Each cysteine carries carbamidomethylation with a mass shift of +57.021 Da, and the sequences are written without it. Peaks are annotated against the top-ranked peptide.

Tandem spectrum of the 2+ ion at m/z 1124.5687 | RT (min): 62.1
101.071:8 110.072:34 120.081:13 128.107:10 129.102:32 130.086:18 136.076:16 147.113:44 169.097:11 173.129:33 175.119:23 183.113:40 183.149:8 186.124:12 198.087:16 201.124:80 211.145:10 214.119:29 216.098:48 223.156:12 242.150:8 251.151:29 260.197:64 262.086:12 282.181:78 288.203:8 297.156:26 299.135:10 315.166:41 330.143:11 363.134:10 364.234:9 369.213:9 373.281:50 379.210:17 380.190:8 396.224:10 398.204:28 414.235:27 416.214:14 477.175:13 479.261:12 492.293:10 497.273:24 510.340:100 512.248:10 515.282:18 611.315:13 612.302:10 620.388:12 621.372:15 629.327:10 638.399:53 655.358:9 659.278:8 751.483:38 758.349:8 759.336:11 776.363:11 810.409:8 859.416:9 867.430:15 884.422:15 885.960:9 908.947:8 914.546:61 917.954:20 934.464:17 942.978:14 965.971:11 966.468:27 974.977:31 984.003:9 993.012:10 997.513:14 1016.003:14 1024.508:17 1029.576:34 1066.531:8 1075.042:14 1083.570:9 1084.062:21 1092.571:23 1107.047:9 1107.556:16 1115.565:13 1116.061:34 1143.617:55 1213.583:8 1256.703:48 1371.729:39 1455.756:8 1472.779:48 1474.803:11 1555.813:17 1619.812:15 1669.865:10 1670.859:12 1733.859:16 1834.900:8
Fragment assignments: imm. Q at 101.071, imm. H at 110.072, y1-H2O at 129.102, y1-NH3 at 130.086, imm. Y at 136.076, y1 at 147.113, a2 at 173.129, b2-H2O at 183.113, VN-CO internal at 186.124, NT-H2O internal at 198.087, b2 at 201.124, VN internal at 214.119, NT internal at 216.098, HI-CO internal at 223.156, LQ internal at 242.150, HI internal at 251.151, y2 at 260.197, NM[Oxidation] internal at 262.086, b3-H2O at 282.181, TVN-H2O internal at 297.156, TVN internal at 315.166, NTN internal at 330.143, TNM[Oxidation] internal at 363.134, HIL internal at 364.234, y3 at 373.281, LQH internal at 379.210, b4-H2O at 396.224, b4 at 414.235, TVNT internal at 416.214, NTNM[Oxidation] internal at 477.175, LQHI internal at 492.293, b5-H2O at 497.273, y4 at 510.340, b5 at 515.282, b6-H2O at 611.315, b6-NH3 at 612.302, y5-NH3 at 621.372, b6 at 629.327, y5 at 638.399, y6 at 751.483, b7-H2O at 758.349, b7-NH3 at 759.336, b7 at 776.363, y13 2+ at 810.409, y14 2+ at 867.430, y15-CH4SO 2+ at 885.960, y15-H2O 2+ at 908.947, y7 at 914.546, y15 2+ at 917.954, y16-CH4SO 2+ at 942.978, y16-H2O 2+ at 965.971, y16-NH3 2+ at 966.468, y16 2+ at 974.977, y17-NH3 2+ at 1016.003, y17 2+ at 1024.508, y8 at 1029.576, y18-NH3 2+ at 1066.531, y18 2+ at 1075.042, parent-CH4SO 2+ at 1092.571, parent-H2O 2+ at 1115.565, parent-NH3 2+ at 1116.061, y9 at 1143.617, y10 at 1256.703, y11 at 1371.729, y12-NH3 at 1455.756, y12 at 1472.779, y13-CH4SO at 1555.813, y13 at 1619.812, y14-CH4SO at 1669.865, y14-CH4SO isotope at 1670.859, y14 at 1733.859, y15 at 1834.900
Peptide: VTVNTNM[Oxidation]TDLNDYLQHILK
Conf.: 99%
Intensity explained: 84% | Backbone bonds with an ion: 18 of 18 | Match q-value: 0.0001 | Order not fixed by the main ion series: none

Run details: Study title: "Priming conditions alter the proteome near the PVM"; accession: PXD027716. Sample origin: Mus musculus. Conditions of this sample: strain: T. gondii ME49 expressing GFP and luciferase; material: bone marrow-derived dendritic cells; treatment: Toxoplasma gondii infection; time: 2 h post-infection. Digestion protease: trypsin. Mass spectrometer: Q Exactive HF. Fragmentation method: HCD.